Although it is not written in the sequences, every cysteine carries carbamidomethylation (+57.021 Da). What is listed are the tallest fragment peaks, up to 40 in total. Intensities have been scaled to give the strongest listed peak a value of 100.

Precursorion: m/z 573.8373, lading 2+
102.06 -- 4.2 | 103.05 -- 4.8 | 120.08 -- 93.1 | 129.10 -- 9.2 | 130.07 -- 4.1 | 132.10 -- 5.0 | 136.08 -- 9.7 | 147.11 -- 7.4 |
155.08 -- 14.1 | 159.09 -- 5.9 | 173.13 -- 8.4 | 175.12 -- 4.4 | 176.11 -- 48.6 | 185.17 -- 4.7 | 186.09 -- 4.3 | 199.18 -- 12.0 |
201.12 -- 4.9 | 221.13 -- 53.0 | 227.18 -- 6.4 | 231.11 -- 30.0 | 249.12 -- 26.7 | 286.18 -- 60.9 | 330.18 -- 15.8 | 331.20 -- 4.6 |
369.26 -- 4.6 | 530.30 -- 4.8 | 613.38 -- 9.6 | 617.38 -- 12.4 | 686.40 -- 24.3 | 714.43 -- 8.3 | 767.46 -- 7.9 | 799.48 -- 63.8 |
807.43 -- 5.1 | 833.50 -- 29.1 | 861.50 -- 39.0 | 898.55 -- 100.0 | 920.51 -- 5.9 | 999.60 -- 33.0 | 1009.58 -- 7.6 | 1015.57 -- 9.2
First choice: FTVIRPFPGL
Chance of being right: 99%
Chemical formula: C57H87N13O12; Calculated monoisotopic mass: 1145.6597 Da; Mass error: +0.3 ppm; Cleavages seen: 8 of 9; From protein: General transcription factor II-I (GTF2I, P78347); Protein positions: 938-947; Organism: Homo sapiens; Measured neutral mass: 1145.660 Da; Order taken from the database: P8-G9
Annotated peaks:
- 120.08: F immonium
- 132.10: y1
- 155.08: internal PG
- 173.13: internal TV-CO
- 201.12: internal TV
- 221.13: a2
- 231.11: b2-H2O
- 249.12: b2
- 286.18: y3
- 330.18: b3-H2O
- 369.26: internal VIR
- 530.30: y5
- 617.38: b5
- 686.40: y6
- 714.43: b6
- 799.48: y7
- 833.50: a7
- 861.50: b7
- 898.55: y8
- 999.60: y9
- 1015.57: b9

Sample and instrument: Sample organism: Homo sapiens. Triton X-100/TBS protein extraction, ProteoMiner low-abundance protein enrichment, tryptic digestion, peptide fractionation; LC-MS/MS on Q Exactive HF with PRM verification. Recorded for this sample: material: bladder tissue; method: LC-MS/MS, Q Exactive HF. The fragmentation method was HCD.